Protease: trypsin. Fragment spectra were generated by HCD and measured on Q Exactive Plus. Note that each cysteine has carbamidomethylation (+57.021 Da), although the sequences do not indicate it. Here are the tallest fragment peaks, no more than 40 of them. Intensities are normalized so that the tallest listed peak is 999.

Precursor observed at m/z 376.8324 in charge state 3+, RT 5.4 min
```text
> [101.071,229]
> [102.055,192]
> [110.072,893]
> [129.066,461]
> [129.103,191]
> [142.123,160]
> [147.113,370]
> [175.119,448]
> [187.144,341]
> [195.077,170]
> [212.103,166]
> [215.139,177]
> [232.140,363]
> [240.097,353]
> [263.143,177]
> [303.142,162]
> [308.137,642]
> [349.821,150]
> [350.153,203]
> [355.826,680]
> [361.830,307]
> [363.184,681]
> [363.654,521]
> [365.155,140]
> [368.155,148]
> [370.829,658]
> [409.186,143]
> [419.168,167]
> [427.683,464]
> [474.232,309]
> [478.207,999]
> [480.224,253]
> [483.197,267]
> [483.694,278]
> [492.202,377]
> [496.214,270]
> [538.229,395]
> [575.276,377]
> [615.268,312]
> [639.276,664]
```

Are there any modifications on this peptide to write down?
No modifications to list.

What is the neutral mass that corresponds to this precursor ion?
By the relation M = (m/z − 1.00728) × 3, M is 1127.475 Da.

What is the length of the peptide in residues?
The peptide has 9 residues.

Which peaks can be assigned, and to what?
175.119 y1 +R
232.140 y2 +G
363.184 y3 +M
478.207 y4 +D
615.268 y5 +H
308.137 y5 2+
363.654 y6-NH3 2+
427.683 y7-H2O 2+
492.202 y8-NH3 2+
240.097 b2-NH3
368.155 b3-H2O
496.214 b4-H2O
101.071 a1
370.829 precursor-H2O 3+
102.055 Imm-E
110.072 Imm-H

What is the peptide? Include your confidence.
QQEQHDMGR [99%]

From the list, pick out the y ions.
y1, y2, y3, y4 and y5.

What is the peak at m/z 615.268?
m/z 615.268: y5, the last 5 residues (HDMGR), charge 1+.

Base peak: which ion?
The peak at m/z 478.207 belongs to y4, i.e. the last 4 residues (DMGR), charge 1+.

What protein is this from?
Flavin-containing monooxygenase (MARPO_0122s0026, A0A2R6W9R8), residues 156 to 164.